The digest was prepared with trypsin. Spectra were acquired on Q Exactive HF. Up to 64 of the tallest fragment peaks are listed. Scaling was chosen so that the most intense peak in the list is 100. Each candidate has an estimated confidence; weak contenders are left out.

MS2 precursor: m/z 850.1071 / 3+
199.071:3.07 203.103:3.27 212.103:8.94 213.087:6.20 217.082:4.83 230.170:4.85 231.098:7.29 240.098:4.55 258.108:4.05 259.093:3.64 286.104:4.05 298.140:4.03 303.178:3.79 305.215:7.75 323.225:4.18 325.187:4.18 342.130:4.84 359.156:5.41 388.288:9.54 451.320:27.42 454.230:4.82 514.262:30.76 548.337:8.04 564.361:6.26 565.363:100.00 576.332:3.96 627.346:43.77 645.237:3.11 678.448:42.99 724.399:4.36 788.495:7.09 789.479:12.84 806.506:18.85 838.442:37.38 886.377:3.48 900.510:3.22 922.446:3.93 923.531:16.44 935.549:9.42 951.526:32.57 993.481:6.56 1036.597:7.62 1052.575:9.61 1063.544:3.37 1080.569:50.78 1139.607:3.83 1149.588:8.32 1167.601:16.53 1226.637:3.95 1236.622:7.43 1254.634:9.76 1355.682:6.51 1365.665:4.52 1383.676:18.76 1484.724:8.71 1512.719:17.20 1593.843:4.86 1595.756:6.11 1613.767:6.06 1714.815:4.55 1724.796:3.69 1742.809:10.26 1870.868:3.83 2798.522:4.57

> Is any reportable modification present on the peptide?
The answer is yes: a TMTpro tag on K19.

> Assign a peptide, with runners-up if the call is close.
IREDLPNLESSEETEQINK(tmtpro), 0.98

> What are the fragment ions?
mz,ion
199.071,int(ES-H2O)
203.103,int(ET-CO)
212.103,int(PN)
213.087,int(ET-H2O)
217.082,int(ES)
231.098,int(ET)
240.098,int(EQ-H2O)
258.108,int(EQ)
259.093,int(EE)
305.215,cleaved tag
325.187,int(LPN)
359.156,int(TEQ)
451.320,y1
454.230,int(PNLE)
514.262,b4
548.337,y2-NH3
565.363,y2
627.346,b5
678.448,y3
724.399,b6
788.495,y4-H2O
789.479,y4-NH3
806.506,y4
838.442,b7
923.531,a8
935.549,y5
951.526,b8
1036.597,y6
1052.575,a9
1063.544,b9-NH3
1080.569,b9
1139.607,a10
1149.588,b10-H2O
1167.601,b10
1226.637,a11
1236.622,b11-H2O
1254.634,b11
1355.682,a12
1365.665,b12-H2O
1383.676,b12
1484.724,a13
1512.719,b13
1595.756,b14-H2O
1613.767,b14
1714.815,a15
1724.796,b15-H2O
1742.809,b15
1870.868,b16

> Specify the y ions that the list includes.
y1, y2, y3, y4, y5 and y6.